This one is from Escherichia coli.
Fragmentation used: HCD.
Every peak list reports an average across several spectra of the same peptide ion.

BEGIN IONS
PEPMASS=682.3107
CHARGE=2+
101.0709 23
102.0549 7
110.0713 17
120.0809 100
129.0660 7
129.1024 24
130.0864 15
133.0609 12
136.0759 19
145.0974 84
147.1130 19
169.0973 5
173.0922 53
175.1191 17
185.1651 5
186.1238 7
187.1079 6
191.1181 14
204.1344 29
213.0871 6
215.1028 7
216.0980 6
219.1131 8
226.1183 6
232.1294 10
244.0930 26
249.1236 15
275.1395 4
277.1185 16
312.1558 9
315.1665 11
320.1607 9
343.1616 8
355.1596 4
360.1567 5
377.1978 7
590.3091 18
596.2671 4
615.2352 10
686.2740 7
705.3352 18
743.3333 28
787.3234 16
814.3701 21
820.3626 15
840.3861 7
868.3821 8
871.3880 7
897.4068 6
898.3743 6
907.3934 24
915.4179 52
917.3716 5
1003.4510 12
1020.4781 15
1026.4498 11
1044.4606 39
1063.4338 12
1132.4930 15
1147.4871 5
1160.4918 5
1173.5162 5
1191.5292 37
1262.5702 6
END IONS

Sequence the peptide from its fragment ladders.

The precursor sits at m/z 682.3107 with charge 2+, so the neutral mass is 1362.607 Da.

The y series is read from the C-terminus and starts from water plus a proton (19.018):
y1 147.1130: +128.0952 = K
y2 204.1344: +57.0214 = G
y3 355.1596: +151.0252 = E(+21.98)
y? 743.3333: +388.1737 = an unassigned stretch
y? 814.3701: +71.0368 = A
y? 915.4179: +101.0478 = T
y? 1044.4606: +129.0427 = E
y? 1191.5292: +147.0686 = F
y? 1262.5702: +71.0410 = A
Delta (MH+ - last y): 101.04 = T

Take a proton (1.007) as the start and read the b series from the N-terminus:
b2 173.0922: +172.0849 = a gap, perhaps A + T
b3 320.1607: +147.0685 = F
b? 1160.4918: +840.3311 = an unassigned stretch
Whole peptide (MH+, less water) minus the last b ion: 185.11 = a gap, perhaps G + K

Partial sequence: TAFETA[388.1737 Da]E[Cation:Na]GK.

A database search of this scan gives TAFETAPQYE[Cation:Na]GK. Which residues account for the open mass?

Gap 388.1737 -> PQY (388.175)
Whole peptide: calculated 1362.607 Da, measured 1362.607.

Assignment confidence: 0.99
Fragment assignments:
101.07 immonium Q
102.05 immonium E
120.08 immonium F
129.10 y(1)-H2O
130.09 y(1)-NH3
136.08 immonium Y
145.10 a(2)
147.11 y(1)
169.10 int AP
173.09 b(2)
186.12 y(2)-H2O
187.11 y(2)-NH3
191.12 int AF-CO
204.13 y(2)
219.11 int AF
226.12 int PQ
249.12 int FE-CO
277.12 int FE
320.16 b(3)
355.16 y(3)
596.27 y(10)++
743.33 y(6)
814.37 y(7)
897.41 y(8)-H2O
915.42 y(8)
1026.45 y(9)-H2O
1044.46 y(9)
1132.49 a(10)
1160.49 b(10)
1173.52 y(10)-H2O
1191.53 y(10)
1262.57 y(11)